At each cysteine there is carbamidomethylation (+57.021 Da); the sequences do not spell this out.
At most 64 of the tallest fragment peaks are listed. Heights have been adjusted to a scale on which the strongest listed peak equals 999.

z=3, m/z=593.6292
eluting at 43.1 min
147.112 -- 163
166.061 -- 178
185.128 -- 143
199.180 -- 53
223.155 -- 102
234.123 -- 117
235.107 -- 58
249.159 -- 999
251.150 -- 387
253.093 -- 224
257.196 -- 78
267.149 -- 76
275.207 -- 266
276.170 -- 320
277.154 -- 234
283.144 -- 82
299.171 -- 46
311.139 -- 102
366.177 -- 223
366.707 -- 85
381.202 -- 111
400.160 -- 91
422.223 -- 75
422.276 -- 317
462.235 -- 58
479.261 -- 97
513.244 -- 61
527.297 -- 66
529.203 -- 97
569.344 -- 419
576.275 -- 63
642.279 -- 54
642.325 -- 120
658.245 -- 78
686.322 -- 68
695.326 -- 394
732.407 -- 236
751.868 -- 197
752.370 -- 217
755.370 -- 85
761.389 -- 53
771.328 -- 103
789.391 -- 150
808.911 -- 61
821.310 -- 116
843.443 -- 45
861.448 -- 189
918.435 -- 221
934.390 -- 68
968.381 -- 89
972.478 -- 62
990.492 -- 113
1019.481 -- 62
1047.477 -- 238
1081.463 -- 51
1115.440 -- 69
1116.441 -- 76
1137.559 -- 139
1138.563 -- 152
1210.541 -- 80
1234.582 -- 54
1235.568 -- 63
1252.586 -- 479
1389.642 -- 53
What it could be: {"YIIHDFEEYFFKK": "99%"}
Elemental formula: C89H119N17O22 | Calculated mass: 1777.8716 Da | Intensity explained: 81% | Bond coverage: 11 of 12 | Protein match: Nicotinamide phosphoribosyltransferase (Fjoh_0745, A5FLZ1) | Position in protein: 54-66 | Organism: Flavobacterium johnsoniae | Residues whose order the peaks leave open: Y1-I2
Fragment annotation:
147.112 -- 163 "y1+"
166.061 -- 178 "unknown"
185.128 -- 143 "unknown"
199.180 -- 53 "unknown"
223.155 -- 102 "internal IH-CO"
234.123 -- 117 "unknown"
235.107 -- 58 "unknown"
249.159 -- 999 "a2+"
251.150 -- 387 "internal IH"
253.093 -- 224 "internal HD"
257.196 -- 78 "y2-H2O+"
267.149 -- 76 "unknown"
275.207 -- 266 "y2+"
276.170 -- 320 "internal FK"
277.154 -- 234 "b2+"
283.144 -- 82 "internal YF-CO"
299.171 -- 46 "unknown"
311.139 -- 102 "internal YF"
366.177 -- 223 "internal IHD"
366.707 -- 85 "y5++"
381.202 -- 111 "unknown"
400.160 -- 91 "internal HDF"
422.223 -- 75 "y6-H2O++"
422.276 -- 317 "y3+"
462.235 -- 58 "unknown"
479.261 -- 97 "internal IIHD"
513.244 -- 61 "internal IHDF"
527.297 -- 66 "b4+"
529.203 -- 97 "internal HDFE"
569.344 -- 419 "y4+"
576.275 -- 63 "unknown"
642.279 -- 54 "unknown"
642.325 -- 120 "b5+"
658.245 -- 78 "unknown"
686.322 -- 68 "y10-H2O++"
695.326 -- 394 "y10++"
732.407 -- 236 "y5+"
751.868 -- 197 "y11++"
752.370 -- 217 "y11++ M+1"
755.370 -- 85 "unknown"
761.389 -- 53 "unknown"
771.328 -- 103 "unknown"
789.391 -- 150 "b6+"
808.911 -- 61 "unknown"
821.310 -- 116 "unknown"
843.443 -- 45 "y6-H2O+"
861.448 -- 189 "y6+"
918.435 -- 221 "b7+"
934.390 -- 68 "unknown"
968.381 -- 89 "unknown"
972.478 -- 62 "y7-H2O+"
990.492 -- 113 "y7+"
1019.481 -- 62 "a8+"
1047.477 -- 238 "b8+"
1081.463 -- 51 "unknown"
1115.440 -- 69 "unknown"
1116.441 -- 76 "unknown"
1137.559 -- 139 "y8+"
1138.563 -- 152 "y8+ M+1"
1210.541 -- 80 "b9+"
1234.582 -- 54 "y9-H2O+"
1235.568 -- 63 "y9-NH3+"
1252.586 -- 479 "y9+"
1389.642 -- 53 "y10+"

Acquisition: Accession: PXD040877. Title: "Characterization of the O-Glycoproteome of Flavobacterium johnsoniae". This one is from Flavobacterium johnsoniae UW101. Conditions of this sample: strain: UW101; extract: SDS-PAGE gel bands, trypsin digest. Digestion enzyme: trypsin. The data come from Orbitrap Fusion Lumos.